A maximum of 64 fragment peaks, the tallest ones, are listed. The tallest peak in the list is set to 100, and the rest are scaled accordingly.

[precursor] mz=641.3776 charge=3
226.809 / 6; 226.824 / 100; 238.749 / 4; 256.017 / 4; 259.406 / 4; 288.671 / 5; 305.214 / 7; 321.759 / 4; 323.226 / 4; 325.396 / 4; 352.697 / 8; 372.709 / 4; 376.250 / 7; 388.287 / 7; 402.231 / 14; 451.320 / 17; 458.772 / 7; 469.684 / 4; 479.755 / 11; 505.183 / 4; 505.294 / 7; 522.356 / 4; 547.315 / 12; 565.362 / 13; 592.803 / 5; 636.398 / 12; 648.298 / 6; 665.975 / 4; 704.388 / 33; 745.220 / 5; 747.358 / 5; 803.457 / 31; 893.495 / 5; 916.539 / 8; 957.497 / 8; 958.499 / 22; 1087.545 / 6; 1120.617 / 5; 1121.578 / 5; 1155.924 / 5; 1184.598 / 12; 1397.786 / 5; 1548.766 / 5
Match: (+304.21)-AEAQVIIEQANK(+304.21)
Certainty: very high
Chemical formula: C72[13C]14H146N18[15N]4O26
Precursor error: -1.0 ppm
Explained intensity: 31%
Bonds covered: 9 of 11
Residues the ladder does not order: A3-Q4, E8-Q9
Explained peaks: 704.388: b4, 803.457: b5, 451.320: y1, 565.362: y2, 636.398: y3, 916.539: b6, 505.294: b2, 305.214: tag ion, 376.250: b1, 893.495: y5

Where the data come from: The digest was prepared with trypsin. Instrument | Orbitrap Fusion Lumos.